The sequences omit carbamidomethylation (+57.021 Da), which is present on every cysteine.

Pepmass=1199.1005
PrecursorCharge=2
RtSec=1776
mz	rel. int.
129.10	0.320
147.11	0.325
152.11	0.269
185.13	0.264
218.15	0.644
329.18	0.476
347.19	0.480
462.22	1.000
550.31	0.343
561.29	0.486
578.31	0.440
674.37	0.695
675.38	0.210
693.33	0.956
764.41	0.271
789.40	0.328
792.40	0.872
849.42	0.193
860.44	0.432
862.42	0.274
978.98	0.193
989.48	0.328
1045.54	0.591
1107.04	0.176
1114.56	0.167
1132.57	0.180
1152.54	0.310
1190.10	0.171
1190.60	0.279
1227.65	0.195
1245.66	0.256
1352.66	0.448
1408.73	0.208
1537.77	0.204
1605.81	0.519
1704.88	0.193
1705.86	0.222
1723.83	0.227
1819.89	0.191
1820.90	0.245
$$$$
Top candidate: IAAQGHDVGK[Crotonyl]SLYEADLVDEAK
Match confidence: probable, 90%
Also possible: nothing close
Calculated monoisotopic mass: 2396.1860 Da; Precursor error: +0.2 ppm; Intensity explained: 94%; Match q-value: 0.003; Protein match: Phosphoglycerate kinase (pgk, Q8XD03); Residues: 222-243; Protein's organism: Escherichia coli; Neutral mass: 2396.186 Da; Specificity: one end was not made by the enzyme; Residues the ladder does not order: I1-A2, A3-G5
What each peak is: 147.11 -> y1 +K, 218.15 -> y2 +A, 347.19 -> y3 +E, 462.22 -> y4 +D, 561.29 -> y5 +V, 674.37 -> y6 +L, 789.40 -> y7 +D, 860.44 -> y8 +A, 989.48 -> y9 +E, 1152.54 -> y10 +Y, 1352.66 -> y12 +SL, 1605.81 -> y14 +GK[Crotonyl], 1704.88 -> y15 +V, 1819.89 -> y16 +D, 978.98 -> y17++ +H, 1107.04 -> y20++ +AQG, 185.13 -> b2 +IA, 578.31 -> b6, 693.33 -> b7 +D, 792.40 -> b8 +V, 849.42 -> b9 +G, 1045.54 -> b10 +K[Crotonyl], 1132.57 -> b11 +S, 1245.66 -> b12 +L, 1408.73 -> b13 +Y, 1537.77 -> b14 +E, 1723.83 -> b16 +AD, 862.42 -> b16++, 129.10 -> y1-H2O, 329.18 -> y3-H2O, 1114.56 -> b11-H2O, 1227.65 -> b12-H2O, 550.31 -> a6, 764.41 -> a8, 1190.10 -> prec-H2O++, 1190.60 -> prec-NH3++

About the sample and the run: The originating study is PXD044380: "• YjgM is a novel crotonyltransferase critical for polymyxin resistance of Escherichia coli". In terms of species, the sample is from Escherichia coli. The sample: material: whole-cell protein; genotype: wild type; extract: crotonyl-lysine peptide enrichment. Digestion protease: trypsin. Tandem mass spectra were obtained on Q Exactive by means of HCD fragmentation.